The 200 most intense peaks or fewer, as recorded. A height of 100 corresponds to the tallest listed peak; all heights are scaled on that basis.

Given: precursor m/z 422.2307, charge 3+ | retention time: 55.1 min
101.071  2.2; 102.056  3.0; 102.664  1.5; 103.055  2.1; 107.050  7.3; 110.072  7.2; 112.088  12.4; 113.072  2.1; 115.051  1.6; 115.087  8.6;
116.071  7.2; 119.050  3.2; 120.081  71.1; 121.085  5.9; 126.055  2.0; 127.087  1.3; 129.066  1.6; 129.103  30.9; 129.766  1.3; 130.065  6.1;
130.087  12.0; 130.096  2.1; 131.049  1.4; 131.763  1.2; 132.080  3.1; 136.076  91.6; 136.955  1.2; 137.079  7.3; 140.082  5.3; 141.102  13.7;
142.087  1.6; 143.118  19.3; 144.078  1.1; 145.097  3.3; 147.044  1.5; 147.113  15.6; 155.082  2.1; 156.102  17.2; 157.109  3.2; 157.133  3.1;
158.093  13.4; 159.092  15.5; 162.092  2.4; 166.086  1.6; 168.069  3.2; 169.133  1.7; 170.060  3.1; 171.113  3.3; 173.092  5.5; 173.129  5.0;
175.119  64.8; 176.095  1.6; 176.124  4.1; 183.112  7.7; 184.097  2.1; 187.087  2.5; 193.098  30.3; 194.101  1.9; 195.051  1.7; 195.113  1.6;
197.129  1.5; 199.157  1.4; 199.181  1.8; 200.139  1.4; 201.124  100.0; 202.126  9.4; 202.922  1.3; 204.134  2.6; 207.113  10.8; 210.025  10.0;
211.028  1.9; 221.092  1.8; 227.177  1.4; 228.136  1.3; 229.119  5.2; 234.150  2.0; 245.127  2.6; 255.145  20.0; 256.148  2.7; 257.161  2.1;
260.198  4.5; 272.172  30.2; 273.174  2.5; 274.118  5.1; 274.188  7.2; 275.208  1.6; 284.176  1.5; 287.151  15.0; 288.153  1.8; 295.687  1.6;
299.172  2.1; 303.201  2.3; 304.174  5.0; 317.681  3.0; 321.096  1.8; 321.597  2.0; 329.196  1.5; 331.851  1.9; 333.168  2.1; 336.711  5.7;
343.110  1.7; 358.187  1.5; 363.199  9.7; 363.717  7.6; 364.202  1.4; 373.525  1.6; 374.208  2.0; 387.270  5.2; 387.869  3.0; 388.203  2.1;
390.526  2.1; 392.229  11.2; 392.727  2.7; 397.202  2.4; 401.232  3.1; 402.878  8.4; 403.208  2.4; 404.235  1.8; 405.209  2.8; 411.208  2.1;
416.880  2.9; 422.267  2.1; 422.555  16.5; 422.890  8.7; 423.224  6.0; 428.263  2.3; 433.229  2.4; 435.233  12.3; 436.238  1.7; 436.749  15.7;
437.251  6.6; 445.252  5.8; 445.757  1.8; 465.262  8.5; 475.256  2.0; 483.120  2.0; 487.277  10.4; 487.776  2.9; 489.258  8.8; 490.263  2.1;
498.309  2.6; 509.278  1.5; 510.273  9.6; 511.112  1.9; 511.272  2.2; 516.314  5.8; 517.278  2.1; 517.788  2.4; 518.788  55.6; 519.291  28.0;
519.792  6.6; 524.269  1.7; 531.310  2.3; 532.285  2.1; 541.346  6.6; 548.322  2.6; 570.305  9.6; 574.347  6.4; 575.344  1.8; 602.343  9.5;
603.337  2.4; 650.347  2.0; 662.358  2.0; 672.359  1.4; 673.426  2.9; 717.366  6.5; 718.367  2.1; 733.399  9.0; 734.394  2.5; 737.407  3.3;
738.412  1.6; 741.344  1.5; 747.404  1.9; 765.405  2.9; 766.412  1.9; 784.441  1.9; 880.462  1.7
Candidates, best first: {"DIFRANIYPR": "confident, 99%"}
Monoisotopic mass: 1263.6724 Da
Neutral mass: 1263.670 Da
Fragment annotation: {"201.124": "a2", "136.076": "immonium Y", "120.081": "immonium F", "175.119": "y1", "518.788": "y8^2+", "272.172": "y2", "519.291": "y8^2+ 13C", "255.145": "y2-NH3", "158.093": "y1-NH3", "112.088": "immonium R-NH3", "435.233": "y3", "510.273": "y8-NH3^2+", "202.126": "a2 13C", "733.399": "y6", "489.258": "int. FRAN", "137.079": "immonium Y 13C", "519.792": "y8^2+ 13C2", "717.366": "b6", "121.085": "immonium F 13C", "445.252": "y7^2+", "229.119": "b2", "304.174": "int. FR", "176.124": "y1 13C", "157.109": "y1-H2O", "256.148": "y2-NH3 13C", "548.322": "y4", "273.174": "y2 13C", "299.172": "int. ANI", "490.263": "int. FRAN 13C", "532.285": "b4", "718.367": "b6 13C", "662.358": "y5", "374.208": "int. IYP", "445.757": "y7^2+ 13C", "436.238": "y3 13C", "200.139": "int. NI-CO", "228.136": "int. NI"}

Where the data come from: The material is from Homo sapiens. Recorded for this sample: material: colon tissue; method: LC-MS/MS, Q Exactive HF. Peptides were produced with trypsin as the protease. The experiment used HCD for fragmentation.